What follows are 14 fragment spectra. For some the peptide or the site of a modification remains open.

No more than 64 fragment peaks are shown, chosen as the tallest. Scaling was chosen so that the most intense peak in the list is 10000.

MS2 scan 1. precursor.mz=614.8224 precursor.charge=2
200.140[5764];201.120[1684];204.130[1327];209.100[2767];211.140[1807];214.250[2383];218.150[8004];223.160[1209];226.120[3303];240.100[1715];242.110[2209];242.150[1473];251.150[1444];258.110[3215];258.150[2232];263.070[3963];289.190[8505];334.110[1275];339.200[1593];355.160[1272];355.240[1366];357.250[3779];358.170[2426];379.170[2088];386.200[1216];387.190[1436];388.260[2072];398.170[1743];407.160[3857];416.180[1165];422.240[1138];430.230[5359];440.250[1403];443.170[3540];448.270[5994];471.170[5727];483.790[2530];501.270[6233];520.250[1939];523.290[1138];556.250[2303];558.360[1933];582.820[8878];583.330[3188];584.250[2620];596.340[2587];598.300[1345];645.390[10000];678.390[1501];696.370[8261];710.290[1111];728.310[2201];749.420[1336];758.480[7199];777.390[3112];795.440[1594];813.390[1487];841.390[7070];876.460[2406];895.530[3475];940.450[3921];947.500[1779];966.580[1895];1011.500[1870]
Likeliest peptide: DM[+15.9949]AHISGLVAAK
Match confidence: confident, 99%
Not ruled out: nothing close
Calculated mass: 1227.6282 Da
Share of listed intensity explained: 58%
Protein match: Serine hydroxymethyltransferase (Shmt2, A6HQW0)
Species: Rattus norvegicus
Precursor neutral mass: 1227.630 Da
Peak identities: 200.140: y2-H2O | 201.120: y2-NH3 | 218.150: y2 | 242.150: int VAA | 251.150: int HI | 263.070: b2 | 289.190: y3 | 334.110: b3 | 388.260: y4 | 443.170: a4 | 448.270: y9²⁺ | 471.170: b4 | 483.790: y10²⁺ | 520.250: b5-CH4SO | 558.360: y6 | 582.820: prec-CH4SO²⁺ | 584.250: b5 | 645.390: y7 | 710.290: b7-H2O | 728.310: b7 | 758.480: y8 | 777.390: b8-CH4SO | 813.390: a8 | 841.390: b8 | 876.460: b9-CH4SO | 895.530: y9 | 940.450: b9 | 947.500: b10-CH4SO | 966.580: y10 | 1011.500: b10

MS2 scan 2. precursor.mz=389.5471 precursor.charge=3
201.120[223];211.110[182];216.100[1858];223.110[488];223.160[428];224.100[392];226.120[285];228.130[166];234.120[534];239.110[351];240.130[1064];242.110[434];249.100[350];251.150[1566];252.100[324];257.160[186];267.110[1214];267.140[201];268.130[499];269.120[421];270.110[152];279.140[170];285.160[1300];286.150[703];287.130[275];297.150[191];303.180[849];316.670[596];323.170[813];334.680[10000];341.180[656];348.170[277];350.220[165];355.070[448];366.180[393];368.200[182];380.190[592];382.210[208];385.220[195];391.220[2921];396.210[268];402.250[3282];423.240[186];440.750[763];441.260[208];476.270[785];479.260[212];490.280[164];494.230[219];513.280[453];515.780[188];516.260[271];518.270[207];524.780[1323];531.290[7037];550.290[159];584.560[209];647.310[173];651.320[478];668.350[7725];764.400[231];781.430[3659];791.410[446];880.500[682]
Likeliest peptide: TNAVIHEVQR
Match confidence: confident, 99%
Not ruled out: nothing close
Calculated mass: 1165.6204 Da
Share of listed intensity explained: 79%
Precursor neutral mass: 1165.619 Da
Peak identities: 216.100: b2 | 249.100: int HE-H2O | 251.150: int IH | 267.110: int HE | 269.120: b3-H2O | 270.110: b3-NH3 | 286.150: y2-NH3 | 287.130: b3 | 303.180: y2 | 334.680: y5²⁺ | 348.170: int HEV-H2O | 350.220: int VIH | 366.180: int HEV | 368.200: b4-H2O | 382.210: y6-H2O²⁺ | 385.220: y3-NH3 | 391.220: y6²⁺ | 402.250: y3 | 440.750: y7²⁺ | 476.270: y8²⁺ | 479.260: int VIHE | 513.280: y4-H2O | 524.780: y9-NH3²⁺ | 531.290: y4 | 651.320: y5-NH3 | 668.350: y5 | 764.400: y6-NH3 | 781.430: y6 | 880.500: y7

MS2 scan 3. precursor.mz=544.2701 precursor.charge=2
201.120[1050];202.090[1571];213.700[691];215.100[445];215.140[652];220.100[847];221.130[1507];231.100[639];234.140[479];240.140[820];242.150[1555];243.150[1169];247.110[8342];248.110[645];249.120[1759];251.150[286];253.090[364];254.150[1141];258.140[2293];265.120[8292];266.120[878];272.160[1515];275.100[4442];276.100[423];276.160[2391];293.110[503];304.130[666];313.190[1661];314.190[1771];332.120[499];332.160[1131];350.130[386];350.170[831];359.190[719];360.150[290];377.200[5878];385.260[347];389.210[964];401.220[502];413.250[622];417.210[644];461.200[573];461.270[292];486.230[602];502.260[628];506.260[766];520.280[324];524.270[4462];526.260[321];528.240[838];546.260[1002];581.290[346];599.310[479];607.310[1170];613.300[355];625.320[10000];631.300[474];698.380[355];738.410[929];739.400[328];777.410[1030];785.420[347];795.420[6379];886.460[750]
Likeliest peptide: EYGLTFTEK
Match confidence: confident, 99%
Not ruled out: nothing close
Calculated mass: 1086.5233 Da
Share of listed intensity explained: 63%
Precursor neutral mass: 1086.526 Da
Peak identities: 215.140: int LT | 249.120: int TF | 254.150: int GLT-H2O | 258.140: y2-H2O | 265.120: a2 | 272.160: int GLT | 275.100: b2-H2O | 276.160: y2 | 293.110: b2 | 332.120: b3-H2O | 332.160: int TFT-H2O | 350.130: b3 | 350.170: int TFT | 359.190: y3-H2O | 377.200: y3 | 389.210: y7-H2O²⁺ | 506.260: y4-H2O | 524.270: y4 | 546.260: b5-H2O | 607.310: y5-H2O | 625.320: y5 | 738.410: y6 | 777.410: y7-H2O | 795.420: y7

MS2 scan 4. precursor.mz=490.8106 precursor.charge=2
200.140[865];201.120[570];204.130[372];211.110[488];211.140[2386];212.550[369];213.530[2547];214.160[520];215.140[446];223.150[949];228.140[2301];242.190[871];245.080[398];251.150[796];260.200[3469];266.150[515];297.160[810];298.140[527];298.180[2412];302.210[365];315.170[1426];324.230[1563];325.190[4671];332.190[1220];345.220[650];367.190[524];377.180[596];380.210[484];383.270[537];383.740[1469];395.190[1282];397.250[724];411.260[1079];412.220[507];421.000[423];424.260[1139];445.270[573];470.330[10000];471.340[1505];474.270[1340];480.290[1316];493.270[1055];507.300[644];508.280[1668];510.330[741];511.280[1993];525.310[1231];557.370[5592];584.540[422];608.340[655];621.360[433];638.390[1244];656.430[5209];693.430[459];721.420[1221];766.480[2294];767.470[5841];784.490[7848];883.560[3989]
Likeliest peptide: PVQVSPLIK
Match confidence: confident, 99%
Not ruled out: nothing close
Calculated mass: 979.6066 Da
Share of listed intensity explained: 62%
Protein match: ATP synthase F(0) complex subunit e, mitochondrial (Atp5me, P29419)
Species: Rattus norvegicus
Precursor neutral mass: 979.607 Da
Peak identities: 260.200: y2 | 324.230: int PLI | 325.190: b3 | 383.740: y7-H2O²⁺ | 411.260: int SPLI | 412.220: int QVSP | 424.260: b4 | 470.330: y4 | 493.270: b5-H2O | 511.280: b5 | 557.370: y5 | 608.340: b6 | 656.430: y6 | 693.430: a7 | 721.420: b7 | 766.480: y7-H2O | 767.470: y7-NH3 | 784.490: y7 | 883.560: y8

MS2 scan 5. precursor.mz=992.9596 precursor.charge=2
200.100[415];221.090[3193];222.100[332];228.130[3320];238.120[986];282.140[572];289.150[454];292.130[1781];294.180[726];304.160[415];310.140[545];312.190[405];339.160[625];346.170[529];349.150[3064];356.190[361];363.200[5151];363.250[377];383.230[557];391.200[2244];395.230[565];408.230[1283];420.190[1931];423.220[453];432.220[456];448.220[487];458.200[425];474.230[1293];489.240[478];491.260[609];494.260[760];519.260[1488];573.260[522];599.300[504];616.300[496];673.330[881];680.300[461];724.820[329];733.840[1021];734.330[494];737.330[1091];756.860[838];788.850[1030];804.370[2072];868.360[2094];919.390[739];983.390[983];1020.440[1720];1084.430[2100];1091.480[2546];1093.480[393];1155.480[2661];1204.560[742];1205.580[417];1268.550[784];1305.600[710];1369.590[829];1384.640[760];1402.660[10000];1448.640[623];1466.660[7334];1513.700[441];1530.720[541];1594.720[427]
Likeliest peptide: AVGYQPTLATDMGTM[+15.9949]QER
Match confidence: confident, 98%
Not ruled out: nothing close
Calculated mass: 1983.9030 Da
Share of listed intensity explained: 71%
Precursor neutral mass: 1983.905 Da
Peak identities: 228.130: b3 | 294.180: int PTL-H2O | 304.160: y2 | 312.190: int PTL | 349.150: int GYQ | 363.200: a4 | 383.230: int PTLA | 391.200: b4 | 432.220: y3 | 448.220: int VGYQ | 491.260: a5 | 519.260: b5 | 599.300: int PTLATD | 616.300: b6 | 680.300: y5 | 724.820: y13-H2O²⁺ | 733.840: y13²⁺ | 737.330: y6 | 788.850: y14-H2O²⁺ | 868.360: y7 | 919.390: y8-CH4SO | 983.390: y8 | 1020.440: y9-CH4SO | 1084.430: y9 | 1091.480: y10-CH4SO | 1155.480: y10 | 1204.560: y11-CH4SO | 1268.550: y11 | 1305.600: b13 | 1369.590: y12 | 1402.660: y13-CH4SO | 1448.640: y13-H2O | 1466.660: y13 | 1530.720: y14-CH4SO | 1594.720: y14

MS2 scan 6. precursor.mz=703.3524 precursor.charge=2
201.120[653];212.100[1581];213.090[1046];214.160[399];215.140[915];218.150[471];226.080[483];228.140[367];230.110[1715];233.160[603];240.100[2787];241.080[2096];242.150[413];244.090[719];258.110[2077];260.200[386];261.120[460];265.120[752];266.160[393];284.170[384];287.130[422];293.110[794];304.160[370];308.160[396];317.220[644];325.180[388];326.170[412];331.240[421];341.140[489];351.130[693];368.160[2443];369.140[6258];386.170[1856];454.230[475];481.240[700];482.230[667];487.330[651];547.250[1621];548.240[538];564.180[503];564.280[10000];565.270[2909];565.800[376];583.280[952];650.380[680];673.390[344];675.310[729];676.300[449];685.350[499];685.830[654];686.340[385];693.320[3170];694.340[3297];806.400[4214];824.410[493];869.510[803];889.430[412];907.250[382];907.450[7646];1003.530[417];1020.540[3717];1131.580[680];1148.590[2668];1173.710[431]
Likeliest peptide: QEQLTLEPYER
Match confidence: confident, 99%
Not ruled out: nothing close
Calculated mass: 1404.6885 Da
Share of listed intensity explained: 74%
Precursor neutral mass: 1404.690 Da
Peak identities: 215.140: int LT | 230.110: a2 | 240.100: b2-H2O | 241.080: b2-NH3 | 242.150: int QL | 258.110: b2 | 287.130: y2-NH3 | 304.160: y2 | 368.160: b3-H2O | 369.140: b3-NH3 | 386.170: b3 | 454.230: y7²⁺ | 481.240: b4-H2O | 482.230: b4-NH3 | 547.250: y4-NH3 | 564.280: y4 | 565.800: y9-H2O²⁺ | 583.280: b5-NH3 | 675.310: y5-H2O | 676.300: y5-NH3 | 693.320: y5 | 694.340: prec-H2O²⁺ | 806.400: y6 | 824.410: b7-H2O | 889.430: y7-H2O | 907.450: y7 | 1020.540: y8 | 1131.580: y9-NH3 | 1148.590: y9

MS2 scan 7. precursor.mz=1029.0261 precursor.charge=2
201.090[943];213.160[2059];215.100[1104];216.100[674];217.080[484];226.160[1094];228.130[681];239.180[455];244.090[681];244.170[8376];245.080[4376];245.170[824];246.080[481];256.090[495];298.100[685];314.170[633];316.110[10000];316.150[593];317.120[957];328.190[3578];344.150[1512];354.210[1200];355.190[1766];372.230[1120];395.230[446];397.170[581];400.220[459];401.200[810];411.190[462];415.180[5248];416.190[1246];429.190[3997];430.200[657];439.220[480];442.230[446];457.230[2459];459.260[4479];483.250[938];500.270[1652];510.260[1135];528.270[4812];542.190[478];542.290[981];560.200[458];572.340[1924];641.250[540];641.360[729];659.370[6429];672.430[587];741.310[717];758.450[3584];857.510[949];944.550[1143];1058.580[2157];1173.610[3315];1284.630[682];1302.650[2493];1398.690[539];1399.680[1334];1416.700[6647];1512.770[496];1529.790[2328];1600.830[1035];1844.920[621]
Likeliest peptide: IVDEAINEDNSVVSLSQPK
Match confidence: confident, 99%
Not ruled out: nothing close
Calculated mass: 2056.0324 Da
Share of listed intensity explained: 64%
Protein match: Transitional endoplasmic reticulum ATPase (Vcp, P46462)
Species: Rattus norvegicus
Precursor neutral mass: 2056.038 Da
Peak identities: 201.090: int EA | 213.160: b2 | 216.100: int SQ | 244.170: y2 | 245.080: int DE | 328.190: b3 | 344.150: int VDE | 372.230: y3 | 400.220: int NSVV | 439.220: b4-H2O | 442.230: y4-NH3 | 457.230: b4 | 459.260: y4 | 510.260: b5-H2O | 528.270: b5 | 572.340: y5 | 641.360: b6 | 659.370: y6 | 758.450: y7 | 857.510: y8 | 944.550: y9 | 1058.580: y10 | 1173.610: y11 | 1284.630: y12-H2O | 1302.650: y12 | 1398.690: b13 | 1399.680: y13-NH3 | 1416.700: y13 | 1512.770: y14-NH3 | 1529.790: y14 | 1600.830: y15 | 1844.920: y17

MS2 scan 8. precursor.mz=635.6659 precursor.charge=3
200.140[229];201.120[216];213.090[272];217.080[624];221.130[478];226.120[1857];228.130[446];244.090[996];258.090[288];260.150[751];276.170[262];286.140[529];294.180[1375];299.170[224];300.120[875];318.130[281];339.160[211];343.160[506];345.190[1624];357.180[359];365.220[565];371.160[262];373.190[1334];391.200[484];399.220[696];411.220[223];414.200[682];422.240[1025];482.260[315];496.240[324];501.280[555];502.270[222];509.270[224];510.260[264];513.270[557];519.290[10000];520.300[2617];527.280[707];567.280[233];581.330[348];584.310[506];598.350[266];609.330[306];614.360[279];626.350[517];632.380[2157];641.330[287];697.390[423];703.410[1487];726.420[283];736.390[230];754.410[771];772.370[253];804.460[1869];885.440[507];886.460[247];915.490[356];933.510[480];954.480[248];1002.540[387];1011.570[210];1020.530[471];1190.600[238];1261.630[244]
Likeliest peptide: IGLDQVAGMSETALPGAFK
Match confidence: confident, 99%
Not ruled out: nothing close
Calculated mass: 1903.9713 Da
Share of listed intensity explained: 71%
Protein match: Myosin-9 (Myh9, Q62812)
Species: Rattus norvegicus
Precursor neutral mass: 1903.976 Da
Peak identities: 217.080: int SE | 226.120: int PGA | 244.090: int DQ | 260.150: y5²⁺ | 276.170: y2-H2O | 286.140: int GLD | 294.180: y2 | 299.170: int QVA | 300.120: int SET-H2O | 318.130: int SET | 343.160: int DQV | 365.220: y3 | 399.220: b4 | 414.200: int GLDQ | 422.240: y4 | 502.270: y5-NH3 | 509.270: b5-H2O | 510.260: b5-NH3 | 519.290: y5 | 527.280: b5 | 567.280: y11-H2O²⁺ | 609.330: b6-NH3 | 626.350: b6 | 632.380: y6 | 697.390: b7 | 703.410: y7 | 736.390: b8-H2O | 754.410: b8 | 804.460: y8 | 885.440: b9 | 915.490: y9-H2O | 933.510: y9 | 954.480: b10-H2O | 1002.540: y10-H2O | 1020.530: y10 | 1190.600: y12-H2O | 1261.630: y13-H2O

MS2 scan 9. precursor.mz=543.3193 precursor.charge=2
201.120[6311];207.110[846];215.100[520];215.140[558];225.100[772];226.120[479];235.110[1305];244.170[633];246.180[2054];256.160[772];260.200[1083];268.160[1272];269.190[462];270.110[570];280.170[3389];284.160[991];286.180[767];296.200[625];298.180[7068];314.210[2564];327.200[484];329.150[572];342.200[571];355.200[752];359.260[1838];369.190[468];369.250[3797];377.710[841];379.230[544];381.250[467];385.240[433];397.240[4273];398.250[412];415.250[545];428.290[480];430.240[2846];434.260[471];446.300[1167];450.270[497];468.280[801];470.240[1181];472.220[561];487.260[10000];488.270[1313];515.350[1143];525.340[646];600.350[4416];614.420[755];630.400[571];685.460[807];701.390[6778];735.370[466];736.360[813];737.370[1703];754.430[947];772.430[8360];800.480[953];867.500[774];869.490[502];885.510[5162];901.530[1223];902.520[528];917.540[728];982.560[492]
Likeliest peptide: SIIATIGPASR
Match confidence: confident, 99%
Not ruled out: nothing close
Calculated mass: 1084.6241 Da
Share of listed intensity explained: 51%
Protein match: Pyruvate kinase PKLR (Pklr, P12928)
Species: Rattus norvegicus
Precursor neutral mass: 1084.624 Da
Peak identities: 201.120: b2 | 215.140: int TI | 296.200: b3-H2O | 314.210: b3 | 342.200: y7-H2O²⁺ | 377.710: y8-H2O²⁺ | 385.240: b4 | 430.240: y4 | 434.260: y9-H2O²⁺ | 468.280: b5-H2O | 470.240: y5-NH3 | 487.260: y5 | 600.350: y6 | 701.390: y7 | 754.430: y8-H2O | 772.430: y8 | 867.500: y9-H2O | 885.510: y9

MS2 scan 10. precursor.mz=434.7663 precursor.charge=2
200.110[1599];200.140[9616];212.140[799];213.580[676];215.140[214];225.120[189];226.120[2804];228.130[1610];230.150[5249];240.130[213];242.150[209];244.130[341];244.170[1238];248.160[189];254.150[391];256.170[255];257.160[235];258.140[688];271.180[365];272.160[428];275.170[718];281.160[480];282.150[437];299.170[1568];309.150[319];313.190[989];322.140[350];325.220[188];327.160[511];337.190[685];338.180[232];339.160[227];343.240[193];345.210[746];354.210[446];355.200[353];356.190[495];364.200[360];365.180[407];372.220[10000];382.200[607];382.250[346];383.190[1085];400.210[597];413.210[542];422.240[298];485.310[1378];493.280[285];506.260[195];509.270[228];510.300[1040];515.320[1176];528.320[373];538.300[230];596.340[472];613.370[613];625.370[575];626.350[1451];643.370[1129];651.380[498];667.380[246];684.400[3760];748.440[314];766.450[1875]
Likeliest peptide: ALAQIPQK
Match confidence: confident, 99%
Not ruled out: nothing close
Calculated mass: 867.5178 Da
Share of listed intensity explained: 28%
Precursor neutral mass: 867.518 Da
Peak identities: 256.170: b3 | 257.160: y2-H2O | 258.140: y2-NH3 | 275.170: y2 | 355.200: y3-NH3 | 372.220: y3 | 485.310: y4 | 596.340: y5-NH3 | 613.370: y5 | 667.380: y6-NH3 | 684.400: y6

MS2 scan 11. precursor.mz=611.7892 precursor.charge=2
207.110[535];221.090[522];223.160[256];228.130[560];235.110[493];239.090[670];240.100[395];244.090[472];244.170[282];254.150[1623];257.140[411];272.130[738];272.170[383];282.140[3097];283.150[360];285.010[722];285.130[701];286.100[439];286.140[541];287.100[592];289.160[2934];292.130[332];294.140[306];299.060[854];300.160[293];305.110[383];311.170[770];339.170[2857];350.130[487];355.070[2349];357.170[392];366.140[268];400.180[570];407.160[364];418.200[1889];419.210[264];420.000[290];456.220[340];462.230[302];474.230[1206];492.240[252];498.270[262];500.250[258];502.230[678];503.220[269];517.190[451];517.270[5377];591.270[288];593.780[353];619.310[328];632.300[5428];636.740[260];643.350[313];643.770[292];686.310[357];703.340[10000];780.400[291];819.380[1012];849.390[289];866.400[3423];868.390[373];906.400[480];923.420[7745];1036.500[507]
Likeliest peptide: EGLGYADVENR
Match confidence: confident, 99%
Not ruled out: nothing close
Calculated mass: 1221.5626 Da
Share of listed intensity explained: 70%
Protein match: Serine beta-lactamase-like protein LACTB, mitochondrial (Lactb, D3ZFJ6)
Species: Rattus norvegicus
Precursor neutral mass: 1221.564 Da
Peak identities: 221.090: int GY | 244.090: int EN | 272.130: y2-NH3 | 282.140: b3-H2O | 286.140: int ADV | 289.160: y2 | 292.130: int GYA | 300.160: b3 | 339.170: b4-H2O | 350.130: int YAD | 357.170: b4 | 418.200: y3 | 500.250: y4-NH3 | 502.230: b5-H2O | 517.270: y4 | 591.270: b6 | 632.300: y5 | 686.310: y6-NH3 | 703.340: y6 | 849.390: y7-NH3 | 866.400: y7 | 906.400: y8-NH3 | 923.420: y8 | 1036.500: y9

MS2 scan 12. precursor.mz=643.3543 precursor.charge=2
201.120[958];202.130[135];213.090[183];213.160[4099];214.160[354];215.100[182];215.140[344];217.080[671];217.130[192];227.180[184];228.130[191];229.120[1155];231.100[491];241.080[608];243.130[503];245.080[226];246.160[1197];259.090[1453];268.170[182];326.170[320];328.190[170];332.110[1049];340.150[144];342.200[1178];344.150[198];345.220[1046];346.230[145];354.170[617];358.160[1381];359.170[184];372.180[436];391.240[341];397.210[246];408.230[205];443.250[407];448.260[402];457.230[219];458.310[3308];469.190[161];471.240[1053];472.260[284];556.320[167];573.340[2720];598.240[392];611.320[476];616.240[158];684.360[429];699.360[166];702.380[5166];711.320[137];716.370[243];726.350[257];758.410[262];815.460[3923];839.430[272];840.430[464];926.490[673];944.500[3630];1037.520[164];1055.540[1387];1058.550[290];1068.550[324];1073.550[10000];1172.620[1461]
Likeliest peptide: IVEEIEDLVAR
Match confidence: confident, 99%
Not ruled out: nothing close
Calculated mass: 1284.6925 Da
Share of listed intensity explained: 76%
Protein match: Dolichyl-diphosphooligosaccharide--protein glycosyltransferase subunit 2 (Rpn2, P25235)
Species: Rattus norvegicus
Precursor neutral mass: 1284.694 Da
Peak identities: 213.160: b2 | 229.120: int VE | 246.160: y2 | 328.190: int DLV | 340.150: int VEE-H2O | 342.200: b3 | 345.220: y3 | 358.160: int VEE | 372.180: int EEI | 408.230: y7²⁺ | 443.250: a4 | 457.230: int EDLV | 458.310: y4 | 471.240: b4 | 556.320: y5-NH3 | 573.340: y5 | 684.360: y6-H2O | 702.380: y6 | 815.460: y7 | 926.490: y8-H2O | 944.500: y8 | 1055.540: y9-H2O | 1073.550: y9 | 1172.620: y10

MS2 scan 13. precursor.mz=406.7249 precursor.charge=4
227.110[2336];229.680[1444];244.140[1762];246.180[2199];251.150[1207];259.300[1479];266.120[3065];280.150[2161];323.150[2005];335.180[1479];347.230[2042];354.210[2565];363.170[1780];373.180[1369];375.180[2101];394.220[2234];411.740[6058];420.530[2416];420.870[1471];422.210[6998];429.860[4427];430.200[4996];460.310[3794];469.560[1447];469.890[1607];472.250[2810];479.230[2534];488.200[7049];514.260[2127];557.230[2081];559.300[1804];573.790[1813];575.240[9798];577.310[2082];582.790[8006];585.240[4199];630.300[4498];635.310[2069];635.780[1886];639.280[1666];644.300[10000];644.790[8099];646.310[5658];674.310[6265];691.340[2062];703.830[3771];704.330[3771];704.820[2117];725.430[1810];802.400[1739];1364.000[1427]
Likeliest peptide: SREDSVKPGAHLTVK
Match confidence: confident, 99%
Not ruled out: nothing close
Calculated mass: 1622.8740 Da
Share of listed intensity explained: 38%
Precursor neutral mass: 1622.870 Da
Peak identities: 227.110: b2-NH3 | 244.140: b2 | 246.180: y2 | 347.230: y3 | 354.210: y7-H2O²⁺ | 373.180: b3 | 411.740: y8²⁺ | 460.310: y4 | 514.260: b10²⁺ | 557.230: b5-H2O | 573.790: b11-H2O²⁺ | 575.240: b5 | 577.310: int PGAHLT | 582.790: b11²⁺ | 646.310: a6 | 674.310: b6 | 725.430: y7 | 802.400: b7

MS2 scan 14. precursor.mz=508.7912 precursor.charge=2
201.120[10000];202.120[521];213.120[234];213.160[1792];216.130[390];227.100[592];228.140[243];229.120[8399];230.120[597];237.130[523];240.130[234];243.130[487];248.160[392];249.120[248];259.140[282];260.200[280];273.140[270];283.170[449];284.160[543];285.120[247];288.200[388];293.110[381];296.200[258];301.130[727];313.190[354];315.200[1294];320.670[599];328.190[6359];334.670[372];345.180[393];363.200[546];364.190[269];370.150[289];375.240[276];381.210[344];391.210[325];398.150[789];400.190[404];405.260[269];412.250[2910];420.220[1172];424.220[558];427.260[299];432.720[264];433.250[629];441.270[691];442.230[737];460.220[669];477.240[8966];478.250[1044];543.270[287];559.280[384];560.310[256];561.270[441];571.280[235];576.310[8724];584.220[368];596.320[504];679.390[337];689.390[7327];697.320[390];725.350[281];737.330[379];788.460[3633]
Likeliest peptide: DIVLVGGSTR
Match confidence: leaning, 75%
Not ruled out: DLVLVGGSTR [doubtful, 20%]
Mass alone cannot separate the I and L versions.
Precursor neutral mass: 1015.568 Da
Peak identities, taking the likeliest candidate: 201.120: a2 | 213.160: int IV | 229.120: b2 | 230.120: y5-H2O²⁺ | 259.140: y2-NH3 | 328.190: b3 | 363.200: y3 | 420.220: y4 | 441.270: b4 | 460.220: y5-NH3 | 477.240: y5 | 559.280: y6-NH3 | 576.310: y6 | 689.390: y7 | 788.460: y8

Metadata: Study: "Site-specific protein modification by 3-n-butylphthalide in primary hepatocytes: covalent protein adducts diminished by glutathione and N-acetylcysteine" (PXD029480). Sample organism: Rattus norvegicus. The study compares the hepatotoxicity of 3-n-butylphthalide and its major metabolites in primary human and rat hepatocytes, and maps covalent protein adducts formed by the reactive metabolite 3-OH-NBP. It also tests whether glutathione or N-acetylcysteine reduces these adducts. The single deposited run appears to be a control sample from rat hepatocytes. Primary rat hepatocyte proteins digested and analysed by LC-MS/MS on a Q Exactive HF-X to identify 3-OH-NBP-modified Cys, Lys and Ser sites. Proteins were proteolysed with trypsin. The instrument in this experiment was Q Exactive HF-X.